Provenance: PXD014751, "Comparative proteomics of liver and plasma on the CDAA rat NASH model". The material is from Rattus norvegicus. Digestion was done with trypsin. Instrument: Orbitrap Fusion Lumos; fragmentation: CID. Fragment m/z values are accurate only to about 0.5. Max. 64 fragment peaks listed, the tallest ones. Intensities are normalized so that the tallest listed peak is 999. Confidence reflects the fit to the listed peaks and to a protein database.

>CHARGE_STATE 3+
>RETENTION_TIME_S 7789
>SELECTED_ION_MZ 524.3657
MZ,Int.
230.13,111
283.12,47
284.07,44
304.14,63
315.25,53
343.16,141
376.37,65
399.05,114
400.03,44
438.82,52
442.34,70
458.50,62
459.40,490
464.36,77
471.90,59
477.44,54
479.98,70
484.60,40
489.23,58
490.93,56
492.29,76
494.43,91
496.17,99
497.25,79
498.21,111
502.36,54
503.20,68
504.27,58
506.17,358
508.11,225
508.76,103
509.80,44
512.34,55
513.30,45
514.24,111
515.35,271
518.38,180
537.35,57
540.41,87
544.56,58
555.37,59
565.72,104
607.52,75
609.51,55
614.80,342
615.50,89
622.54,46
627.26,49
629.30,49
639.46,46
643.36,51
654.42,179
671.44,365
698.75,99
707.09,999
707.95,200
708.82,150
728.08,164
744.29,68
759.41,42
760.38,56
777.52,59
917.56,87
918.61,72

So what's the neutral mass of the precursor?
Applying (m/z − 1.00728) × 3 yields 1570.075 Da.

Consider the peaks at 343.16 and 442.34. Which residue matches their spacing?
Gap: 99.18 | Match: valine (V) | Residue mass: 99.07

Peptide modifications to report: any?
Yes. Reportable: a TMT 6/10/11-plex tag on the N-terminus, a TMT 6/10/11-plex tag on K7 and a TMT 6/10/11-plex tag on K8.

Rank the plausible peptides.
(tmt)-IVLVPSK(tmt)K(tmt)
Match probability: 98%
Not ruled out: none close

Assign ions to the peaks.
y4++: 459.40
y7++: 614.80
p-H2O+++: 518.38
b4+: 654.42
b1+: 343.16
y6++: 565.72
y5++: 508.76
y4+: 917.56
b2+: 442.34
b3+: 555.37
b3-H2O+: 537.35
a1+: 315.25

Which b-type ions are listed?
b1, b2, b3 and b4.

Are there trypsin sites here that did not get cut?
The count is 1, after K7.

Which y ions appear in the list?
y4, y5, y6 and y7.